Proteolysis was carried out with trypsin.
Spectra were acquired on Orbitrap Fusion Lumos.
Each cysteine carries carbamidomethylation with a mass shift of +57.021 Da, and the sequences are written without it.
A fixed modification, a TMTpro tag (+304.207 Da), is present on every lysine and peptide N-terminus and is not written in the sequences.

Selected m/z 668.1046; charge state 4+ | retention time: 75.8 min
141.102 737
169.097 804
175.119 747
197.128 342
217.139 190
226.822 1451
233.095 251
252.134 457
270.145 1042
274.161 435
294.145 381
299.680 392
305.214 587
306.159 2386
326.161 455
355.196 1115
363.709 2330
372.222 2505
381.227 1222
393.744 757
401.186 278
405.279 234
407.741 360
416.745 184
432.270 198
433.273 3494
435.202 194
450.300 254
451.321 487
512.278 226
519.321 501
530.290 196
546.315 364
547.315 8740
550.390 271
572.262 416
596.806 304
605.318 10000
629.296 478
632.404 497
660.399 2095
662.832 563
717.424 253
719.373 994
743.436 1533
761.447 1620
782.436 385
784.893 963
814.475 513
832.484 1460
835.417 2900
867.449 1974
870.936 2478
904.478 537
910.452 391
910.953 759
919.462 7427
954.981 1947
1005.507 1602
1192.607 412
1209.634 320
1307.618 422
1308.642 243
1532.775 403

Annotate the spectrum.
175.119 = y1+ +R, 306.159 = y2+ +M, 435.202 = y3+ +E, 572.262 = y4+ +H, 867.449 = y7+ +PVV, 512.278 = y8++ +R, 1209.634 = y9+ +W, 605.318 = y9++, 662.832 = y10++ +D, 719.373 = y11++ +I, 784.893 = y12++ +M, 835.417 = y13++ +T, 870.936 = y14++ +A, 919.462 = y15++ +P, 954.981 = y16++ +A, 1005.507 = y17++ +T, 433.273 = b1+ +Q, 547.315 = b2+ +N, 660.399 = b3+ +L, 761.447 = b4+ +T, 832.484 = b5+ +A, 1192.607 = y9-NH3+, 596.806 = y9-NH3++, 1307.618 = y10-NH3+, 910.452 = y15-H2O++, 910.953 = y15-NH3++, 530.290 = b2-NH3+, 743.436 = b4-H2O+, 814.475 = b5-H2O+, 405.279 = a1+, 519.321 = a2+, 632.404 = a3+, 141.102 = AP-CO internal, 169.097 = AP internal, 197.128 = PV internal, 233.095 = TM internal, 252.134 = TAP-H2O internal, 270.145 = TAP internal, 401.186 = PATM internal, 629.296 = PATMID internal, 305.214 = intact tag

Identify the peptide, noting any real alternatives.
1. QNLTAPATMIDWRPVVHEMR 99%

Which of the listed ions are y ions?
y1, y2, y3, y4, y7, y8, y9, y10, y11, y12, y13, y14, y15, y16 and y17.